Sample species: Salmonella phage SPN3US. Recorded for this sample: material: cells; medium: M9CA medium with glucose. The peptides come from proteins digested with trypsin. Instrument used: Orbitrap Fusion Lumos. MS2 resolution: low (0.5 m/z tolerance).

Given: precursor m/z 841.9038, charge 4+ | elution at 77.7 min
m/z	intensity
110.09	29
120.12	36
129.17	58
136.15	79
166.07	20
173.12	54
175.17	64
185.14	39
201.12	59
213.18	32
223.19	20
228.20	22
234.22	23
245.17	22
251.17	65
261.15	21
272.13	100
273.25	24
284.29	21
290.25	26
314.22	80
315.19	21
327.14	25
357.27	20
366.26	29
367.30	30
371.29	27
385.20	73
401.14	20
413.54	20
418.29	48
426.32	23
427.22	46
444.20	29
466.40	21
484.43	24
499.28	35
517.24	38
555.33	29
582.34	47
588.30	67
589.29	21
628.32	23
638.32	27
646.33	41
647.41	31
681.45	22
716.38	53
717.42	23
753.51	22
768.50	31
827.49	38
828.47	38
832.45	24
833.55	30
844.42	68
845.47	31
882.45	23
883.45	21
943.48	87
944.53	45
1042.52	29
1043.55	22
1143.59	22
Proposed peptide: LHDYYKDEVVNKLM[+15.9949]TEFNYNSVM[+15.9949]QVPR
Confidence: very likely
Chemical formula: C149H226N38O47S2; Monoisotopic mass: 3363.5904 Da; Error: -1.3 ppm; Explained intensity: 28%; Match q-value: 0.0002; Neutral mass: 3363.586 Da; Order not shown by the fragments: L1-H2, Y4-V9, V10-N18, Y19-N20, S21-V22
Explained peaks:
- 272.13: y2
- 136.15: Y immonium
- 251.17: b2
- 175.17: y1
- 582.34: b9++
- 646.33: y5
- 120.12: F immonium
- 499.28: y4
- 366.26: b3
- 110.09: H immonium
- 555.33: y9++
- 371.29: y3
- 832.45: y7
- 628.32: y5-H2O
- 223.19: a2